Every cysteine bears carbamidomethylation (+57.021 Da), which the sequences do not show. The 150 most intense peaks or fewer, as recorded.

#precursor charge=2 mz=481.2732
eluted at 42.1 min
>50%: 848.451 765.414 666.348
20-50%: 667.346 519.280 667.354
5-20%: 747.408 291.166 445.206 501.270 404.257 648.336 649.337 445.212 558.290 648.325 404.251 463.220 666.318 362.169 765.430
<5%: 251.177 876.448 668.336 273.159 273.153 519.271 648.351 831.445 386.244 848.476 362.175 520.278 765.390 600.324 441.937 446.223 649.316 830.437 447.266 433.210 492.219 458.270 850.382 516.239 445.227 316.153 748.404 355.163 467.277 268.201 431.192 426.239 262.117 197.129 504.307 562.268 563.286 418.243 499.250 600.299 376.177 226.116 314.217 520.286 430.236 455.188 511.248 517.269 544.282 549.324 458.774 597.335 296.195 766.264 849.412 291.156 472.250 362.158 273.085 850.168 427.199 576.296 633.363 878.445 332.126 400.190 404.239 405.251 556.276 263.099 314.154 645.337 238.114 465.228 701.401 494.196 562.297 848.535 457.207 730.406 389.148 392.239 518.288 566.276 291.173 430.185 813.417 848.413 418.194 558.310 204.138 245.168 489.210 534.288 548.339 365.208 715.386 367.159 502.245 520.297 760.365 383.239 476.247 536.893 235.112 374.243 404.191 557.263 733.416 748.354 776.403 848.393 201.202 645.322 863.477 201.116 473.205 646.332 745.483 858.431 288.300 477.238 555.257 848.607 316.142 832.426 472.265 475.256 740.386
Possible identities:
- LT(-18.01)VFDISGK | 0.90
Formula: C45H72N10O13 | Precursor error: +4.0 ppm | Matched intensity: 65% | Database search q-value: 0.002 | Measured neutral mass: 960.532 Da | Order not fixed by the main ion series: G8-K9
Annotated peaks: 197.129 b2 | 204.138 y2 | 268.201 a3 | 273.159 y3-18 | 291.166 y3 | 296.195 b3 | 316.153 internal-DIS | 362.169 internal-VFD | 386.244 y4-18 | 404.251 y4 | 405.251 y4 isotope | 445.206 internal-T(-18.01)VFD | 463.220 internal-FDIS | 472.265 p-18^2 | 475.256 internal-VFDI | 501.270 y5-18 | 502.245 y5-17 | 519.280 y5 | 520.286 y5 isotope | 558.290 b5 | 648.336 y6-18 | 649.316 y6-17 | 649.337 y6-18 isotope | 666.348 y6 | 667.346 y6 isotope | 667.354 y6 isotope | 740.386 b7-18 | 747.408 y7-18 | 765.414 y7 | 830.437 y8-18 | 848.451 y8

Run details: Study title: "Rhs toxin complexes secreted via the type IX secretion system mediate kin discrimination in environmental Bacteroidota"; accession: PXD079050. Biological source: Chryseobacterium nematophagum. Sample conditions: material: culture supernatant (secreted proteins); genotype: wild type; time: overnight culture; extract: TCA precipitation. The digest was prepared with trypsin. Spectra were acquired on timsTOF HT.